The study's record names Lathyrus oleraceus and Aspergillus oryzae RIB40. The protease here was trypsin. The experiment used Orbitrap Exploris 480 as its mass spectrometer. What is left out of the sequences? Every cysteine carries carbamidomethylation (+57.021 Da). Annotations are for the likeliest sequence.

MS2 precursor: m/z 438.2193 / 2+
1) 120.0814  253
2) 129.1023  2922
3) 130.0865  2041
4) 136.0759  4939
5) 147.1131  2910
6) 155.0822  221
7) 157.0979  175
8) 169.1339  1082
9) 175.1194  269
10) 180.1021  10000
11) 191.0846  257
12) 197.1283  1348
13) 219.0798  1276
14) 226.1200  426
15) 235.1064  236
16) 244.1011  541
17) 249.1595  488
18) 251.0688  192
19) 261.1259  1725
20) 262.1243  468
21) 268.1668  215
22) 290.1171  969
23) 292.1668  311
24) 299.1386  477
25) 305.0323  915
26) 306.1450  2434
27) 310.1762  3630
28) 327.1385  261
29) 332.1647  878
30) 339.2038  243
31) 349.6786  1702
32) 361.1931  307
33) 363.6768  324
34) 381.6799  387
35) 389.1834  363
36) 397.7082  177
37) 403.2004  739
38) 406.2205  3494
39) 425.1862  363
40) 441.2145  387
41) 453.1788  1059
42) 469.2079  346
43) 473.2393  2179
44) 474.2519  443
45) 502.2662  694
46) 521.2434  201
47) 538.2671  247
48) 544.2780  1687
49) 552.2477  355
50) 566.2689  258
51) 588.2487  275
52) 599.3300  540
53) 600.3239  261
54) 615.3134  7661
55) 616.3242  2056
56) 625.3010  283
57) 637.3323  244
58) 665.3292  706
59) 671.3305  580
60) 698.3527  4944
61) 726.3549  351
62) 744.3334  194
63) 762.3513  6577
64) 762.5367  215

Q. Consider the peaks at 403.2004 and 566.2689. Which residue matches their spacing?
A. The interval measures 163.0685 and matches tyrosine (Y), residue mass 163.0633.

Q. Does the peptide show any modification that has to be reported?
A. Yes, it carries oxidation on M2.

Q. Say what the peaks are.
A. 147.1131 = y1 +K | 310.1762 = y2 +Y | 473.2393 = y3 +Y | 544.2780 = y4 +A | 615.3134 = y5 +A | 762.3513 = y6 +M[Oxidation] | 381.6799 = y6 2+ | 261.1259 = b2 +IM[Oxidation] | 332.1647 = b3 +A | 403.2004 = b4 +A | 566.2689 = b5 +Y | 129.1023 = y1-H2O | 130.0865 = y1-NH3 | 292.1668 = y2-H2O | 698.3527 = y6-CH4SO | 349.6786 = y6-CH4SO 2+ | 197.1283 = b2-CH4SO | 268.1668 = b3-CH4SO | 339.2038 = b4-CH4SO | 502.2662 = b5-CH4SO | 665.3292 = b6-CH4SO | 538.2671 = a5 | 406.2205 = p-CH4SO 2+ | 191.0846 = int(M[Oxidation]A-CO) | 219.0798 = int(M[Oxidation]A) | 235.1064 = int(AY) | 290.1171 = int(M[Oxidation]AA) | 306.1450 = int(AAY) | 453.1788 = int(M[Oxidation]AAY) | 469.2079 = int(AAYY) | 136.0759 = imm. Y

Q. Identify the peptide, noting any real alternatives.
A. IM[Oxidation]AAYYK
Certainty: secure

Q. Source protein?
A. Probable beta-glucosidase A (bglA, Q2UUD6, Aspergillus oryzae), residues 338 to 344.

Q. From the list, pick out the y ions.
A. y1, y2, y3, y4, y5 and y6.

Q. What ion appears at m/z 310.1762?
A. Identity of m/z 310.1762: y2 - the last 2 residues (YK), charge 1+.